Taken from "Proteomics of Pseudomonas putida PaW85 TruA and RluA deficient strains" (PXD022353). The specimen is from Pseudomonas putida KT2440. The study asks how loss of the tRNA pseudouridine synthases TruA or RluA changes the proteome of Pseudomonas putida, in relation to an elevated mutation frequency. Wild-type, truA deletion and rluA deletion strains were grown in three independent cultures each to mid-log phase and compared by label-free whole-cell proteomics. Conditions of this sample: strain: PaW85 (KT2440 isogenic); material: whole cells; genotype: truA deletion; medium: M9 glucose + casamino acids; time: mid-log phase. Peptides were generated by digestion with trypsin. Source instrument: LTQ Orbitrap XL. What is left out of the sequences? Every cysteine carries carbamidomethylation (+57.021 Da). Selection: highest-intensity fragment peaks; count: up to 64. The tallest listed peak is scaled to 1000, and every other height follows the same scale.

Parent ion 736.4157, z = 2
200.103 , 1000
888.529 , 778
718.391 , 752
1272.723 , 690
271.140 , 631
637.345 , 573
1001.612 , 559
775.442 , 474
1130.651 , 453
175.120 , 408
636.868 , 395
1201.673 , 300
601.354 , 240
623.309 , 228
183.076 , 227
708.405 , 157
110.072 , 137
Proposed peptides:
- AQAAEIIEQSKKR (99%)
Formula: C62H110N20O21; Theoretical neutral mass: 1470.8154 Da; Precursor error: +1.0 ppm; Intensity explained: 77%; Cleavages seen: 7 of 12; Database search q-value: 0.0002; Protein: ATP synthase subunit b (atpF, Q88BX0); Protein's organism: Pseudomonas putida; Neutral mass: 1470.817 Da; Stretches of unproven order: A1-Q2, E8-K12
Fragment matches: 175.120 = y1, 183.076 = b2-NH3, 200.103 = b2, 271.140 = b3, 601.354 = y10 2+, 636.868 = y11 2+, 775.442 = y6, 888.529 = y7, 1001.612 = y8, 1130.651 = y9, 1201.673 = y10, 1272.723 = y11